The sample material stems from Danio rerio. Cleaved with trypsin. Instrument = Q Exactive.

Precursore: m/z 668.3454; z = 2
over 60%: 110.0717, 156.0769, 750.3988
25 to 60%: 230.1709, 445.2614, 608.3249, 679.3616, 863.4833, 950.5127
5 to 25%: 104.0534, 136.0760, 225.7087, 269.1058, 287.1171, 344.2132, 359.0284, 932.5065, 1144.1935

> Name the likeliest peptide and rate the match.
#1 (+229.16)-NTYAALSVMH | secure, 99%

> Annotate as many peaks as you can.
y1+ (156.0769), imm(H) (110.0717), b5+ (750.3988), b4+ (679.3616), cleaved tag (230.1709), b7+ (950.5127), b2+ (445.2614), b3+ (608.3249), b6+ (863.4833), b7-H2O+ (932.5065), y2+ (287.1171), b1+ (344.2132), imm(M) (104.0534), y2-H2O+ (269.1058), imm(Y) (136.0760)

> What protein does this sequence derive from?
Hemoglobin subunit beta-1 (ba1, Q90486), residues 84 to 93; it is shared, with other genes numbering 1.

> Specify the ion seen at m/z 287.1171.
m/z: 287.1171 | Ion: y2+ | Description: the last 2 residues (MH), charge 1+

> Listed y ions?
y1 and y2.